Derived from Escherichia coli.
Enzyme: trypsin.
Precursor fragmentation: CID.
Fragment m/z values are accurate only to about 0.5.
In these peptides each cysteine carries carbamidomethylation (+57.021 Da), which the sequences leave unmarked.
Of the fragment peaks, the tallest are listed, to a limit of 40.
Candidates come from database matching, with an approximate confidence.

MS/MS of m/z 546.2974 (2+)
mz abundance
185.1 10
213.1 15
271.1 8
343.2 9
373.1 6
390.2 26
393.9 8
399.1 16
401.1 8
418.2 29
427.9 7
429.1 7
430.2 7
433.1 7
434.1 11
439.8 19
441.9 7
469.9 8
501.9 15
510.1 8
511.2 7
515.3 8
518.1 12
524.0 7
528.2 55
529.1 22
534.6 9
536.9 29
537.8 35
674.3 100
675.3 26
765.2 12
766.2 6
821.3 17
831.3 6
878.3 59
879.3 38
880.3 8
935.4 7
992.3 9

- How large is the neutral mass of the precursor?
  The m/z less the proton mass (1.00728), all multiplied by 2, is 1090.580 Da.

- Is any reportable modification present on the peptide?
  The answer is no.

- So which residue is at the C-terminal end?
  K, lysine.

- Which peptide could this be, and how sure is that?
  VGNFPFSPVK (firm, 99%)

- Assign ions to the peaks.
  y6 = 674.3; b4 = 418.2; a4 = 390.2; y6 isotope = 675.3; y7 = 821.3; y3 = 343.2; y9 = 992.3; b4-NH3 = 401.1; b3 = 271.1; b5 = 515.3; y8 = 935.4; y4 = 430.2

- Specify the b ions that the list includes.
  b3, b4 and b5.

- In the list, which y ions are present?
  y3, y4, y6, y7, y8 and y9.

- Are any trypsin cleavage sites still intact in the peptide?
  The peptide contains none.

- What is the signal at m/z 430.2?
  That peak, m/z 430.2, is y4: the last 4 residues (SPVK), charge 1+.